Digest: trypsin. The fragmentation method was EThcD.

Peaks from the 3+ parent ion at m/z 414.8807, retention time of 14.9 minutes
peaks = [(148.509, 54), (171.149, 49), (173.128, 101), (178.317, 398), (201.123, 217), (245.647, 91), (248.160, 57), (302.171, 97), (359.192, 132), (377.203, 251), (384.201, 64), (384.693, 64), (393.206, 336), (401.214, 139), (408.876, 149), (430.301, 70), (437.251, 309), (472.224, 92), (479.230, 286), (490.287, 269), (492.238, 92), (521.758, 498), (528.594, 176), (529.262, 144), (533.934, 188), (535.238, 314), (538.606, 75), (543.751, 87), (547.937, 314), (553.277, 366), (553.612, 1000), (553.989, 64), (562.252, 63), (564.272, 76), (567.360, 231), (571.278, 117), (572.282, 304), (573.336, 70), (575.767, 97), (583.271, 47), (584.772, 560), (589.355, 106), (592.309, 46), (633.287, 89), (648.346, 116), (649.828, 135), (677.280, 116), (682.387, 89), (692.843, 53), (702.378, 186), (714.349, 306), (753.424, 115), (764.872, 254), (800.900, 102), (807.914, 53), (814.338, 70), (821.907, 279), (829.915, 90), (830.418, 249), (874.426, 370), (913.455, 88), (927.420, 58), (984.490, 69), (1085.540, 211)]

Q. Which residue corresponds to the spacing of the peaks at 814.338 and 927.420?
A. Here the gap is 113.082, a match for leucine or isoleucine (L/I) with its residue mass of 113.084.

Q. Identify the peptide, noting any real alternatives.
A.
- VTVIHDAC(cam)ATR (99%)

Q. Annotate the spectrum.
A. a2 = 173.128; b2 = 201.123; precursor-H2O 3+ = 408.876; c4 = 430.301; y8 2+ = 472.224; y9 2+ = 521.758; z5 = 562.252; z10 2+ = 564.272; c5 = 567.360; y10 2+ = 572.282; z6 = 677.280; c6 = 682.387; c7 = 753.424; z7 = 814.338; c8 = 913.455; z8 = 927.420; c9 = 984.490; c10 = 1085.540

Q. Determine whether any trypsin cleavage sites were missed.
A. None were missed.

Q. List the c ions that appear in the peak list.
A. c4, c5, c6, c7, c8, c9 and c10.